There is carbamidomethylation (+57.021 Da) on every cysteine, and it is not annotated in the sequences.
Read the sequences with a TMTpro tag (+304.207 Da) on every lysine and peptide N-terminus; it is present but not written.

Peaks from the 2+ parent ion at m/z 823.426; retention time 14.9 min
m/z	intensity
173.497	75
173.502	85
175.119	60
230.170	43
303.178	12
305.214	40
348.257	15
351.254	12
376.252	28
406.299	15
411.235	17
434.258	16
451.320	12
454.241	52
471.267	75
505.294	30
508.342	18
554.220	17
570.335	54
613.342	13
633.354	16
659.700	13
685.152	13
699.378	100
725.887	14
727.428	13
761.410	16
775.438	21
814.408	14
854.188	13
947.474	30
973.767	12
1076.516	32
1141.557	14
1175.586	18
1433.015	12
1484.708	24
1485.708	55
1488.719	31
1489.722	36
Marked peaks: 175.119 (y1+), 303.178 (y2+), 305.214 (tag ion), 348.257 (a1+), 376.252 (b1+), 454.241 (y4-NH3+), 471.267 (y4+), 505.294 (b2+), 570.335 (y5+), 633.354 (b3+), 699.378 (y6+), 761.410 (b4+), 814.408 (y7+), 947.474 (b6+), 1076.516 (b7+), 1141.557 (y10+), 1175.586 (b8+)
Proposed sequence: AEQQADEVPAQR
Estimated confidence: 0.99
Competing matches: n/a
Molecular formula: C62[13C]7H113N19[15N]2O25
Matched intensity: 51%
Backbone bonds with an ion: 10 of 11
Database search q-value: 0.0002
Protein's organism: Rattus norvegicus
Residues whose order the peaks leave open: P9-A10

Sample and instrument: The analysed material came from Rattus norvegicus. Conditions of this sample: material: whole brain. Enzymatic digestion was performed using trypsin. The spectra come from Orbitrap Fusion, and fragmentation was by HCD.